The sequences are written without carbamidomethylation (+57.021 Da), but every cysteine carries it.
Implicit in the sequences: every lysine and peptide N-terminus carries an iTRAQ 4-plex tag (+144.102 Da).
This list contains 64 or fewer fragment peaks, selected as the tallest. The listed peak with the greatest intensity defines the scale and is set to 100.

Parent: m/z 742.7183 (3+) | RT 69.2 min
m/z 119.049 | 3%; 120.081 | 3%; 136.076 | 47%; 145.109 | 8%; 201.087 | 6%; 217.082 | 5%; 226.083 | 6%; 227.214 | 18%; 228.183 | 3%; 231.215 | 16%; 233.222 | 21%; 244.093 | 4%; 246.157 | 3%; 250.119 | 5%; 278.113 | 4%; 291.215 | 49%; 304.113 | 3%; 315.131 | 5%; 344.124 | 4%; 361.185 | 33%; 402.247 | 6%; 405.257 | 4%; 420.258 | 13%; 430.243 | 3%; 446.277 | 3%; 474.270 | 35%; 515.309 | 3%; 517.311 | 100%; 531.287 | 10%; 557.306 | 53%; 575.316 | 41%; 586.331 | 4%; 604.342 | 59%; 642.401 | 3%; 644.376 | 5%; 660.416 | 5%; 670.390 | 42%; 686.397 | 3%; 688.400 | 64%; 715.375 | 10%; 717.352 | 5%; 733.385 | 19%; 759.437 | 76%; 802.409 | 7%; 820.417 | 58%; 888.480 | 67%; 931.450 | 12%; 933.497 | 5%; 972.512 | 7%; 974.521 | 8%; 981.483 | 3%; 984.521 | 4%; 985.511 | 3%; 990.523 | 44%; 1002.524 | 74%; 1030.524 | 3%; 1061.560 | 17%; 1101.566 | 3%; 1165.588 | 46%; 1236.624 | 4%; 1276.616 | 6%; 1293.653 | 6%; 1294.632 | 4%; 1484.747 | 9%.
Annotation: 291.215 [y(1) +K]; 420.258 [y(2) +E]; 517.311 [y(3) +P]; 604.342 [y(4) +S]; 733.385 [y(5) +E]; 820.417 [y(6) +S]; 933.497 [y(7) +L]; 990.523 [y(8) +G]; 1061.560 [y(9) +A]; 531.287 [y(9)++]; 246.157 [b(1) +T]; 361.185 [b(2) +D]; 474.270 [b(3) +I]; 575.316 [b(4) +T]; 688.400 [b(5) +L]; 759.437 [b(6) +A]; 888.480 [b(7) +E]; 1002.524 [b(8) +N]; 1165.588 [b(9) +Y]; 1236.624 [b(10) +A]; 1293.653 [b(11) +G]; 402.247 [y(2)-H2O]; 586.331 [y(4)-H2O]; 715.375 [y(5)-H2O]; 802.409 [y(6)-H2O]; 972.512 [y(8)-H2O]; 557.306 [b(4)-H2O]; 670.390 [b(5)-H2O]; 984.521 [b(8)-H2O]; 1276.616 [b(11)-NH3]; 446.277 [a(3)]; 201.087 [internal AE]; 217.082 [internal SE]; 226.083 [internal EN-H2O]; 244.093 [internal EN]; 250.119 [internal NY-CO]; 278.113 [internal NY]; 304.113 [internal SES]; 315.131 [internal AEN]; 136.076 [Y immonium]; 145.109 [intact tag]
Leading candidate: TDITLAENYAGLSESPEK, probability 0.99
Mods: only the fixed ones; Molecular formula: C91[13C]6H156N22[15N]2O35; Precursor error: +1.1 ppm; Intensity explained: 88%; Backbone bonds with an ion: 17 of 17; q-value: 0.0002; Protein: Phosphoenolpyruvate carboxylase (ppc, Q5F5A9); Organism: Neisseria gonorrhoeae; Neutral mass: 2225.133 Da; Residues whose order the peaks leave open: none

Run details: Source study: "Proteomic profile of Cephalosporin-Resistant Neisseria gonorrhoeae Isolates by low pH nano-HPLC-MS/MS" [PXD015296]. organism=Neisseria gonorrhoeae. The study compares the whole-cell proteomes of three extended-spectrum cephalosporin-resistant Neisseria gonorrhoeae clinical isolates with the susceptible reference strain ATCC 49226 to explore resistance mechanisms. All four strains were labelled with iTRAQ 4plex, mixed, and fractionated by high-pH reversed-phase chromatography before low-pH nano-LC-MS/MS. Recorded for this sample: material: cells; medium: GC agar; time: 20 h growth; extract: whole-cell lysate, tryptic peptides; itraq channels: reference strain ATCC 49226 (114) and three cephalosporin-resistant clinical isolates (115, 116, 117). Proteins were digested with trypsin. MS instrument: Q Exactive.